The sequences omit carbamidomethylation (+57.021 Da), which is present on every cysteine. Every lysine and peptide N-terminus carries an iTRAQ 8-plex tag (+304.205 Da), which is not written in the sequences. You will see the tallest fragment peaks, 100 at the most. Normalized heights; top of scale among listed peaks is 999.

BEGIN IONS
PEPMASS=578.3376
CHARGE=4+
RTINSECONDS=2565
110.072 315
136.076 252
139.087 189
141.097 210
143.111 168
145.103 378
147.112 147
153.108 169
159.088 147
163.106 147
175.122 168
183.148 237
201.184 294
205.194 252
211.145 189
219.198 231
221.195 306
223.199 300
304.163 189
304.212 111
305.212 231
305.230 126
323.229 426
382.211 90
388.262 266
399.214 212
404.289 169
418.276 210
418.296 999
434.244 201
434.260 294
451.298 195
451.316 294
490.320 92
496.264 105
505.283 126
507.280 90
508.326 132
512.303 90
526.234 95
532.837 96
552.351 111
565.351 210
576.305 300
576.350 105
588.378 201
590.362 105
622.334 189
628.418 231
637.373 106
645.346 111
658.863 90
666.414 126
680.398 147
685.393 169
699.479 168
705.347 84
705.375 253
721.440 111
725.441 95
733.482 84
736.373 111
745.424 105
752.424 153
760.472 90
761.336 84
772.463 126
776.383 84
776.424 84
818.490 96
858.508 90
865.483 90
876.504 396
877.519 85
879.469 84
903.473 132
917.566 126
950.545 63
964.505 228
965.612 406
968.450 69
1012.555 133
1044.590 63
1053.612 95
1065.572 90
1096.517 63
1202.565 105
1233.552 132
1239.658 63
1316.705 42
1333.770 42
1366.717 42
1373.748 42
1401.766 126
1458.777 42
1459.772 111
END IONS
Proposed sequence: LPIAPLIMGSHPVDNK (99%)
Modifications: only the fixed ones
Calculated mass: 2309.3391 Da
Error: -7.7 ppm
Intensity explained: 19%
Bonds covered: 8 of 15
Protein match: Mediator of RNA polymerase II transcription subunit 1 (MED1, A0ABI8AGV5)
Organism: Felis catus
Observed mass: 2309.321 Da
Explained peaks:
110.072	immonium H
305.212	whole tag
418.296	b1
451.316	y1
507.280	y6^2
565.351	y2
680.398	y3
699.479	b4
858.508	y5-H2O
876.504	y5
1401.766	y10

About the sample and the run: Derived from Felis catus. Recorded for this sample: time: 7 days post-infection. The protease here was trypsin. Mass spectrometer used: TripleTOF 5600.